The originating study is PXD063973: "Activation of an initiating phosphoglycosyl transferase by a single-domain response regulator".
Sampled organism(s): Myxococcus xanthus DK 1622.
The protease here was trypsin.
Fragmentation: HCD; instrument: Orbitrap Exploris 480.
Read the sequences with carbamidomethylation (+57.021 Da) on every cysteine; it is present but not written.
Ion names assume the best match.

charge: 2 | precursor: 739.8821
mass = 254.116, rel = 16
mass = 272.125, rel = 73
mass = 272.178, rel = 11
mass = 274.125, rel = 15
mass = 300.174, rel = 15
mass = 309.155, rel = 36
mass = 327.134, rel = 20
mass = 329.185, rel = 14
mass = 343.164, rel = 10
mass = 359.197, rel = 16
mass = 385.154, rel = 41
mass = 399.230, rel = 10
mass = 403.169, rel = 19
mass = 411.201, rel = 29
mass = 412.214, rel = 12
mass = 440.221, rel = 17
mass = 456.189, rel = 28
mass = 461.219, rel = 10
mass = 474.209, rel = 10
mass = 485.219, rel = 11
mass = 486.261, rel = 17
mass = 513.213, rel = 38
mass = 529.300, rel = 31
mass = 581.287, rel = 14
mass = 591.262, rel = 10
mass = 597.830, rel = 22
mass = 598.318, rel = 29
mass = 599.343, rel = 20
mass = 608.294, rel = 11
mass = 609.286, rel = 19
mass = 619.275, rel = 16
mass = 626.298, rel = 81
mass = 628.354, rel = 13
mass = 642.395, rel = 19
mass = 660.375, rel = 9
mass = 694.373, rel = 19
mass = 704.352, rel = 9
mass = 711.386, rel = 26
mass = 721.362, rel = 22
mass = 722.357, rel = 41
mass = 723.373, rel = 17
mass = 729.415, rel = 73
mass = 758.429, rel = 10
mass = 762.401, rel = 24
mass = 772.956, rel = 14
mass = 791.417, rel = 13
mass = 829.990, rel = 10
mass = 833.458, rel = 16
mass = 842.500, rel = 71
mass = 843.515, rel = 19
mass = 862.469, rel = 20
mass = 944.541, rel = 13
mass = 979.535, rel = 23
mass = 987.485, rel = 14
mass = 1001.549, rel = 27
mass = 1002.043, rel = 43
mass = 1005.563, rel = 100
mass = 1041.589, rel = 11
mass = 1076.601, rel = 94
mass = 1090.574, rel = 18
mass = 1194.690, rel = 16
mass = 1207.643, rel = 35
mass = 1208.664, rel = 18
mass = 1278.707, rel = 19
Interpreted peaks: 359.197: y3, 529.300: y5, 729.415: y7, 842.500: y8, 1005.563: y9, 1076.601: y10, 1207.643: y11, 272.125: b3, 403.169: b4, 254.116: b3-H2O, 385.154: b4-H2O, 456.189: b5-H2O, 274.125: internal AAM
Likeliest peptide: EAAMAYLSLGLDPK
Match confidence: 99%
Not ruled out: -
Mods: none; Calculated mass: 1477.7487 Da; Mass error: +0.7 ppm; Cleavages seen: 7 of 13